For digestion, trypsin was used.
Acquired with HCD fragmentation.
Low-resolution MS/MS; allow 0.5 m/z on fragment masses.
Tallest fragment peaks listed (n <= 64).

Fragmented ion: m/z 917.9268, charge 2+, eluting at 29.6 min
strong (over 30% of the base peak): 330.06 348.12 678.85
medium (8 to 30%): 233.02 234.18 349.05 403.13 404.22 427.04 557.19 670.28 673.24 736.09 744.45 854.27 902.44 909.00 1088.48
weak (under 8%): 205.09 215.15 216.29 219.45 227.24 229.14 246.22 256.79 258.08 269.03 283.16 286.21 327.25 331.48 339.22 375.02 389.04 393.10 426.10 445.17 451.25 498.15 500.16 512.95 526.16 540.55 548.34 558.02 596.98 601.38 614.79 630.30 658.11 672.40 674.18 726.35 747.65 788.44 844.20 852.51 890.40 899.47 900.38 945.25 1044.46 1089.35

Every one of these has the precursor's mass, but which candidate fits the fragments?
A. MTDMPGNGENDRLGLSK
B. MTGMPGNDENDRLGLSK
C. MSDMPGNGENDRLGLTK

MTDMPGNGENDRLGLSK, candidate A.

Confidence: secure
Ions assigned:
234.18,y2+
404.22,y4+
673.24,y6+
788.44,y7+
902.44,y8+
1088.48,y10+
630.30,y12++
678.85,y13++
744.45,y14++
233.02,b2+
348.12,b3+
500.16,y5-NH3+
215.15,b2-H2O+
330.06,b3-H2O+
205.09,a2+
909.00,precursor-H2O++
674.18,y6+ 13C
1089.35,y10+ 13C